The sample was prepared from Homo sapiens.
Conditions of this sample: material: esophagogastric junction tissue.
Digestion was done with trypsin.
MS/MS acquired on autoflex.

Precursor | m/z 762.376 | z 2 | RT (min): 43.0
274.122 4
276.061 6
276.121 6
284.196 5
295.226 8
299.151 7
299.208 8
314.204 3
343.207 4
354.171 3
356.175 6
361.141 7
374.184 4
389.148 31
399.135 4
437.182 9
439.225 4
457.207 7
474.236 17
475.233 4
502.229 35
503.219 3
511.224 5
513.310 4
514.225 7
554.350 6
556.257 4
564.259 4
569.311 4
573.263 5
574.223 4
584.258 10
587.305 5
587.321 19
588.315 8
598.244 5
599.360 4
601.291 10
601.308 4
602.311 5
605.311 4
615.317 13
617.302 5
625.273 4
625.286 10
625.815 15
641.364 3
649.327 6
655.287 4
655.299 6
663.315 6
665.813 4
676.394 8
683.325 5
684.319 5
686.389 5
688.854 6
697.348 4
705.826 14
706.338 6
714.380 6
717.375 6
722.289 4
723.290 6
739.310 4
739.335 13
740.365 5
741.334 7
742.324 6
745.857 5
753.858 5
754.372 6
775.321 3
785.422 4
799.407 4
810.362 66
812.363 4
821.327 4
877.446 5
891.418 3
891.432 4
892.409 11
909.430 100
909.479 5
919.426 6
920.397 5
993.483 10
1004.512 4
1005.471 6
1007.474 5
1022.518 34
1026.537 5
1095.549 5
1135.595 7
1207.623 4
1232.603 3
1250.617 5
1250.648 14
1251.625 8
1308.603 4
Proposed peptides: {"IC[Carbamidomethyl]DLLVANNHFAH": 0.99}
Elemental formula: C67H102N20O19S
Calculated mass: 1522.7351 Da
Explained intensity: 53%
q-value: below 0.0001
Protein's organism: Homo sapiens
Measured neutral mass: 1522.737 Da
Specificity: one end was not made by the enzyme
Order not fixed by the main ion series: N9-H10, A12-H13
Identified fragments: 909.430 y8, 810.362 y7, 502.229 b4, 1022.518 y9, 389.148 b3, 587.321 a5, 474.236 a4, 625.815 y11++, 705.826 y12++, 739.335 y6, 615.317 b5, 892.409 y8-NH3, 625.286 y5, 1135.595 y10, 649.327 b11++, 714.380 b6, 1005.471 y9-NH3, 284.196 internal LVA, 1250.617 y11, 753.858 p-NH3++, 686.389 a6, 617.302 y11-NH3++, 374.184 y3, 722.289 y6-NH3, 274.122 b2, 785.422 b7, 1232.603 y11-H2O